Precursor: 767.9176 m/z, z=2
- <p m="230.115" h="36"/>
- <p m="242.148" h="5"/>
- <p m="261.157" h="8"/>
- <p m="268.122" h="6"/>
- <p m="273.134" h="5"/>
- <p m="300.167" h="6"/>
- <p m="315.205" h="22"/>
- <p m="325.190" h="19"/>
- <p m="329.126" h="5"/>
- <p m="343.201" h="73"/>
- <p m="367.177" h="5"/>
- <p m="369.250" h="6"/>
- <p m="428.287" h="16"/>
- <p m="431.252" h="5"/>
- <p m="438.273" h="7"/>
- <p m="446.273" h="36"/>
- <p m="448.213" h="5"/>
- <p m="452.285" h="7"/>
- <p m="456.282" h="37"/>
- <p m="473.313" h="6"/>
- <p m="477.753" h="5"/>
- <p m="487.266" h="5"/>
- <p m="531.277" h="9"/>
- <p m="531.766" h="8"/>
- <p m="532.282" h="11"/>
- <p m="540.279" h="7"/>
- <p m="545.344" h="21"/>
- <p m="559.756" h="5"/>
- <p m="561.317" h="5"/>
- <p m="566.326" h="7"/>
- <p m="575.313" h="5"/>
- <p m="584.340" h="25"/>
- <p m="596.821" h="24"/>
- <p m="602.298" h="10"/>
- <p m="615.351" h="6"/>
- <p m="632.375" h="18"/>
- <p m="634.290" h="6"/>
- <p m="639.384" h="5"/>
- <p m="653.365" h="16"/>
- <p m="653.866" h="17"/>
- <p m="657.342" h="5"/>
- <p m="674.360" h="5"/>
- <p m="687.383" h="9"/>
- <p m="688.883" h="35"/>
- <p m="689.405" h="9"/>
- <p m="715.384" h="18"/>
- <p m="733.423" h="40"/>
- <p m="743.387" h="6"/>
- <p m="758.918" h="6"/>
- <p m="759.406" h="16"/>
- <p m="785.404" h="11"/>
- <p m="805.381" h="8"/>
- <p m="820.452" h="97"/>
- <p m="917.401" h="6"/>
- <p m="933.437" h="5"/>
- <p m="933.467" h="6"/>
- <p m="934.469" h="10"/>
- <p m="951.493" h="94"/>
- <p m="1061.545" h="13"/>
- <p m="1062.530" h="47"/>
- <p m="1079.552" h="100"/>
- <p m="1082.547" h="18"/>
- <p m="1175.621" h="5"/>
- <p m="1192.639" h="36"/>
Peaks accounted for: 230.115 b_3, 261.157 y_2, 300.167 K[+57.0215]N internal, 315.205 a_4, 325.190 b_4-H2O, 343.201 b_4, 369.250 AALI internal, 428.287 a_5, 438.273 b_5-H2O, 446.273 y_3, 456.282 b_5, 531.277 y_9-H2O++, 531.766 y_9-NH3++, 540.279 y_9++, 545.344 y_4, 566.326 b_6-H2O, 584.340 b_6, 596.821 y_10++, 615.351 y_5-NH3, 632.375 y_5, 653.365 y_11++, 653.866 y_11++ isotope, 687.383 a_7, 688.883 y_12++, 715.384 b_7, 733.423 y_6, 758.918 precursor-H2O++, 759.406 precursor-NH3++, 820.452 y_7, 934.469 y_8-NH3, 951.493 y_8, 1061.545 y_9-H2O, 1062.530 y_9-NH3, 1079.552 y_9, 1175.621 y_10-NH3, 1192.639 y_10
Leading candidate: SAALIQMSTSVK[+57.0215]NK
Match confidence: very likely
PTMs: carbamidomethylation on K12
Chemical formula: C64H115N19O22S
Matched intensity: 84%
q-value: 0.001
Order not shown by the fragments: S1-A2, N13-K14

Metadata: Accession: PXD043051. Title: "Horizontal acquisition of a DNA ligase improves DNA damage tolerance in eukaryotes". The sample analysed here came from Adineta vaga. The sample: material: whole animal soluble protein extract. Enzymatic digestion was performed using trypsin. MS/MS acquired on timsTOF Pro.